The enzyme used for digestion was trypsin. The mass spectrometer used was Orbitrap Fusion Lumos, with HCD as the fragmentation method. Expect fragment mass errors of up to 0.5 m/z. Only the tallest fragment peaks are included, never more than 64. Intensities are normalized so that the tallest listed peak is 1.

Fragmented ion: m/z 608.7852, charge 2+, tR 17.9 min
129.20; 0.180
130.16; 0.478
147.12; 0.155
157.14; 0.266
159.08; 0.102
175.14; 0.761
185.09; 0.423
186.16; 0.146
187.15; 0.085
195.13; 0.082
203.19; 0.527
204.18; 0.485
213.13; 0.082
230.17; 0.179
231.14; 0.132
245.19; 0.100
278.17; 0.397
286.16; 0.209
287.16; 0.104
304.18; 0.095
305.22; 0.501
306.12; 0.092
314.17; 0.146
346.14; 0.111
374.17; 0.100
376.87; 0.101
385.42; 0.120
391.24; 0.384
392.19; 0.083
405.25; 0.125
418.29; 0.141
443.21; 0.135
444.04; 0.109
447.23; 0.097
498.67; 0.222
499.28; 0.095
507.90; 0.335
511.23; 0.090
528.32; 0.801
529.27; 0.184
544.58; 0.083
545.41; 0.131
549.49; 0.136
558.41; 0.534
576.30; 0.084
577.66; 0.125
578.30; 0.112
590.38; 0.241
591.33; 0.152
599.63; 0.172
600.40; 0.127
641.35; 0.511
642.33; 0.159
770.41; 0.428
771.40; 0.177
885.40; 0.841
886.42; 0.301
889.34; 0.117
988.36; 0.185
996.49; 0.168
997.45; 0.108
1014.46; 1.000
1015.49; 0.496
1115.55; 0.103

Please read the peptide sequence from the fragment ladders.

With m/z 608.7852 and charge 2+, the precursor has a neutral mass of 1215.556 Da.

y series (read from the C-terminus; start 19.018, water plus a proton):
y2 278.17: +259.15 = a gap consistent with C + R, or K/Q + M
y3 391.24: +113.07 = L/I
y4 528.32: +137.08 = H
y5 641.35: +113.03 = L/I
y6 770.41: +129.06 = E
y7 885.40: +114.99 = D
y8 1014.46: +129.06 = E
y9 1115.55: +101.09 = T
Delta mass, final y ion to intact peptide (MH+): 101.01 = T

b series | from N-terminus | start H+ (1.007):
b2 203.19: +202.18 = a gap consistent with A + M, or C + V, or D + S, or T + T
b4 447.23: +244.04 = a gap consistent with D + E, or F + P, or L/I + M, or M(+15.99) + P
b5 576.30: +129.07 = E

Partial sequence: TTEDELHL[259.15 Da]. L stands for leucine or isoleucine, which have the same mass.

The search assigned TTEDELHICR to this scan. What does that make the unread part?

259.15 Da is CR, whose residues add up to 259.110.
Whole peptide: calculated 1215.555 Da, measured 1215.556.

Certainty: firm, 99%
Peaks accounted for:
| m/z | ion |
|---|---|
| 278.17 | y2 |
| 391.24 | y3 |
| 528.32 | y4 |
| 641.35 | y5 |
| 770.41 | y6 |
| 885.40 | y7 |
| 443.21 | y7^2 |
| 1014.46 | y8 |
| 507.90 | y8^2 |
| 1115.55 | y9 |
| 558.41 | y9^2 |
| 203.19 | b2 |
| 447.23 | b4 |
| 576.30 | b5 |
| 157.14 | y1-H2O |
| 374.17 | y3-NH3 |
| 511.23 | y4-NH3 |
| 996.49 | y8-H2O |
| 185.09 | b2-H2O |
| 314.17 | b3-H2O |
| 304.18 | a3 |
| 175.14 | y1 or a2 |
| 392.19 | y3 M+1 |
| 529.27 | y4 M+1 |
| 642.33 | y5 M+1 |
| 771.40 | y6 M+1 |
| 886.42 | y7 M+1 |
| 1015.49 | y8 M+1 |